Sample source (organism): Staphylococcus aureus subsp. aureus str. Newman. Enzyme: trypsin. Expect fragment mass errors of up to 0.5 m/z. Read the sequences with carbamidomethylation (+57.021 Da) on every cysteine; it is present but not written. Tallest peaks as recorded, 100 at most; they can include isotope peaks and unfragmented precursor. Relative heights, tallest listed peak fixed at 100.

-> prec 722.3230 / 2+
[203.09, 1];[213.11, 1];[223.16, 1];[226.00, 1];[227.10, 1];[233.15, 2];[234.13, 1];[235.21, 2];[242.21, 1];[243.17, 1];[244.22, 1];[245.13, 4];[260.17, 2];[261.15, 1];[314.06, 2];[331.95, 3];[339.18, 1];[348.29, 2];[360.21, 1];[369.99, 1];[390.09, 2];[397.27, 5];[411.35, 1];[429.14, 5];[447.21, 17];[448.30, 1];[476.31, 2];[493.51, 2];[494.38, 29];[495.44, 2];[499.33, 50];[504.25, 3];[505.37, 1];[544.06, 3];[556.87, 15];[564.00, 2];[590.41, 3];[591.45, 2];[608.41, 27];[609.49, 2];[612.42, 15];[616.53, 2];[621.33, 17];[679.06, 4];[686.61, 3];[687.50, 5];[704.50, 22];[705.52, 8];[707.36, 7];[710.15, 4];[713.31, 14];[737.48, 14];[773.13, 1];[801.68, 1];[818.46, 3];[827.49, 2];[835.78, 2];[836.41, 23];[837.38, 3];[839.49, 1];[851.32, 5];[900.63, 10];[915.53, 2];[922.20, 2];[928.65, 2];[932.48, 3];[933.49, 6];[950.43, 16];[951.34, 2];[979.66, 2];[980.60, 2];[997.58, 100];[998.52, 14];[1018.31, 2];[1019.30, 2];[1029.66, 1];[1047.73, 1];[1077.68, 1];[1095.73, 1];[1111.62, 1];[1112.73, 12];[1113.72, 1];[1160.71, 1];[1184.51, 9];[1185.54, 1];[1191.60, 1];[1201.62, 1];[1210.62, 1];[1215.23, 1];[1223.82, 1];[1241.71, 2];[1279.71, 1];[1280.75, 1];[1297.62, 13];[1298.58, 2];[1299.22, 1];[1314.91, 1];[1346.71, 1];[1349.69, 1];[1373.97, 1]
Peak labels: [(397.27, "y3"), (494.38, "y4"), (608.41, "y5"), (737.48, "y6"), (900.63, "y7"), (997.58, "y8"), (499.33, "y8^2"), (1112.73, "y9"), (556.87, "y9^2"), (1241.71, "y10"), (621.33, "y10^2"), (679.06, "y11^2"), (447.21, "b4"), (707.36, "b6"), (836.41, "b7"), (950.43, "b8"), (1184.51, "b10"), (1297.62, "b11"), (476.31, "y4-18"), (590.41, "y5-18"), (979.66, "y8-18"), (612.42, "y10-18^2"), (429.14, "b4-18"), (818.46, "b7-18"), (932.48, "b8-18"), (933.49, "b8-17"), (713.31, "p-18^2"), (448.30, "b4 isotope"), (495.44, "y4 isotope"), (609.49, "y5 isotope"), (837.38, "b7 isotope"), (951.34, "b8 isotope"), (998.52, "y8 isotope"), (1113.72, "y9 isotope"), (1185.54, "b10 isotope"), (1298.58, "b11 isotope")]
Candidates, best first:
1. SDEDPYENPHIK: 0.99
PTMs: none
Molecular formula: C62H90N16O24
Calculated monoisotopic mass: 1442.6314 Da
Bonds covered: 11 of 11
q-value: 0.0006
Organism: Staphylococcus aureus